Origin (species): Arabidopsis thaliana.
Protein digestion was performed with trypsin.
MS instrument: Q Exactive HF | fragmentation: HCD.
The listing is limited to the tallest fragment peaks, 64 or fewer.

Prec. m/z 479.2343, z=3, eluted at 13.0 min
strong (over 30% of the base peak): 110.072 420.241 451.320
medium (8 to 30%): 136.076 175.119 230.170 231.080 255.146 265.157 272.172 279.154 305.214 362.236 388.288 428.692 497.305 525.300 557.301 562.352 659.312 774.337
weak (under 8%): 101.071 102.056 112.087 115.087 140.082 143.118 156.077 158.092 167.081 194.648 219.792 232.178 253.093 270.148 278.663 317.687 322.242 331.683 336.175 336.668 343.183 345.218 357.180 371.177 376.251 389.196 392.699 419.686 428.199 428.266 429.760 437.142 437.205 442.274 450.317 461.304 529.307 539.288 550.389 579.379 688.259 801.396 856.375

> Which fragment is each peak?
[(102.06, "imm E"), (110.07, "imm H"), (112.09, "imm R-NH3"), (136.08, "imm Y"), (158.09, "y1-NH3"), (175.12, "y1"), (255.15, "y2-NH3"), (272.17, "y2"), (305.21, "cleaved tag"), (331.68, "b3^2"), (362.24, "b1"), (389.20, "b4^2"), (497.31, "a2"), (525.30, "b2"), (659.31, "y6"), (774.34, "y7")]

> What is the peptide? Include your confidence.
* [+304.2071]-GYHN[+0.9840]GNSEPR (0.99)

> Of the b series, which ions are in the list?
b1, b2, b3 and b4.

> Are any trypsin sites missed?
No missed cleavages.